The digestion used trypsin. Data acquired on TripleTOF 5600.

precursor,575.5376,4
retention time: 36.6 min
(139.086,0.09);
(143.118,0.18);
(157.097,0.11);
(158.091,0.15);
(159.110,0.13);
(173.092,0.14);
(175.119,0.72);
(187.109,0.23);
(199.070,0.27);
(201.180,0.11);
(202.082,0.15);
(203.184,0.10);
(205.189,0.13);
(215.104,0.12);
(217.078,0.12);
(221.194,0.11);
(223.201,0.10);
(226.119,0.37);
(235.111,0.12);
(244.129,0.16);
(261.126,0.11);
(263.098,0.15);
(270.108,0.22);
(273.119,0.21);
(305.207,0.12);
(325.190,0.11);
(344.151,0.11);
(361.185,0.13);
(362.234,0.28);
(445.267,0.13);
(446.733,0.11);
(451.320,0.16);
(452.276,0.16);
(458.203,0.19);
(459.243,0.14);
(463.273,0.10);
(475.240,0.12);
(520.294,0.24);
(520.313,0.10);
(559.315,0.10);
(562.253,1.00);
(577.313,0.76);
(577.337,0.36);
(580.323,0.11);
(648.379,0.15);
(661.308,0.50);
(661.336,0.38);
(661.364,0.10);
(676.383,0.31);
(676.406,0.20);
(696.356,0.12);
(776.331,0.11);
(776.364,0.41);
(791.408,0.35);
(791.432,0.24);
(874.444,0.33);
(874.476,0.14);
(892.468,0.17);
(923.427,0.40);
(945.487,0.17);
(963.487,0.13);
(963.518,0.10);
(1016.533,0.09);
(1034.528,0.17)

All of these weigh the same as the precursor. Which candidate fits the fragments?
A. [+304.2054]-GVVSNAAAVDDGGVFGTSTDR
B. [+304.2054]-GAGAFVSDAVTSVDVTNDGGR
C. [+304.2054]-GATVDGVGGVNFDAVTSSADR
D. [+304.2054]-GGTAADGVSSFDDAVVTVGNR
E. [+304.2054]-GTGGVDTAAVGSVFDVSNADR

Select E ([+304.2054]-GTGGVDTAAVGSVFDVSNADR). How many b and y ions does each candidate match? 2 for A, 2 for B, 4 for C, 3 for D and 15 for E.

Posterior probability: 0.99
Annotation: 175.119 is y1+, 361.185 is y3+, 562.253 is y5+, 661.336 is y6+, 776.364 is y7+, 923.427 is y8+, 362.234 is b1+, 463.273 is b2+, 520.313 is b3+, 577.313 is b4+, 676.383 is b5+, 791.432 is b6+, 892.468 is b7+, 963.518 is b8+, 1034.528 is b9+, 158.091 is y1-NH3+, 273.119 is y2-NH3+, 344.151 is y3-NH3+, 458.203 is y4-NH3+, 445.267 is b2-H2O+, 559.315 is b4-H2O+, 874.444 is b7-H2O+, 945.487 is b8-H2O+, 1016.533 is b9-H2O+, 157.097 is GV internal, 173.092 is TA internal, 187.109 is SV internal, 202.082 is SN internal, 215.104 is VD internal, 226.119 is TAA-H2O internal, 244.129 is TAA internal